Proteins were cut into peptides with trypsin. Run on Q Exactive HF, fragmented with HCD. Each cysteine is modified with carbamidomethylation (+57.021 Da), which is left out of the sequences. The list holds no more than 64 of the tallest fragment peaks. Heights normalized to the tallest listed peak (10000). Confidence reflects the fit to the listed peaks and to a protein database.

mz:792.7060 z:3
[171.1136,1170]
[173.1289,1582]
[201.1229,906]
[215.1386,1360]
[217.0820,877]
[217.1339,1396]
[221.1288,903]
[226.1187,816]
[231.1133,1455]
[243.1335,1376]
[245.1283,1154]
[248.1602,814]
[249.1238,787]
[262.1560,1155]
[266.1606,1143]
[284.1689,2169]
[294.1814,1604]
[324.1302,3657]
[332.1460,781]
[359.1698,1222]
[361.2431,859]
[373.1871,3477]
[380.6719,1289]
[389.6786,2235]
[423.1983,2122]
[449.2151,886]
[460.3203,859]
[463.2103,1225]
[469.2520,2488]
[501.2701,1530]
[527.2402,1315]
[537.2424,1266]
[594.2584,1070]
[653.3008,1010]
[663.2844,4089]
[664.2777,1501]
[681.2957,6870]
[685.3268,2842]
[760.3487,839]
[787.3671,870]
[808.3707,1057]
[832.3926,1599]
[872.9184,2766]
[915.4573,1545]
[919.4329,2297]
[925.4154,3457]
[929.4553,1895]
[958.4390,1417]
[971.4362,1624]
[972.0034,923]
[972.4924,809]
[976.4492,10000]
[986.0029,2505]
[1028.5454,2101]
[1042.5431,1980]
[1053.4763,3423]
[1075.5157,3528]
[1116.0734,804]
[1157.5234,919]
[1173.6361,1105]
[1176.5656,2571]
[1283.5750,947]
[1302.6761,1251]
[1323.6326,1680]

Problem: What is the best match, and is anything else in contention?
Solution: DAHVNGSPFQFTVGSFSEGGAHK - confident, 99%

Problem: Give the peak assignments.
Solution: 284.1689 -> y2 +HK; 469.2520 -> y5 +GGA; 685.3268 -> y7 +SE; 832.3926 -> y8 +F; 919.4329 -> y9 +S; 976.4492 -> y10 +G; 1075.5157 -> y11 +V; 1176.5656 -> y12 +T; 1323.6326 -> y13 +F; 324.1302 -> b3 +DAH; 423.1983 -> b4 +V; 537.2424 -> b5 +N; 594.2584 -> b6 +G; 681.2957 -> b7 +S; 389.6786 -> b8^2+ +P; 925.4154 -> b9 +F; 463.2103 -> b9^2+; 1053.4763 -> b10 +Q; 527.2402 -> b10^2+; 266.1606 -> y2-H2O; 958.4390 -> y10-H2O; 663.2844 -> b7-H2O; 332.1460 -> b7-H2O^2+; 380.6719 -> b8-H2O^2+; 1283.5750 -> b12-H2O; 653.3008 -> a7; 173.1289 -> internal TV-CO; 201.1229 -> internal TV; 217.0820 -> internal SE; 217.1339 -> internal PF-CO; 221.1288 -> internal FT-CO; 231.1133 -> internal FT-H2O; 245.1283 -> internal PF; 249.1238 -> internal FT; 373.1871 -> internal PFQ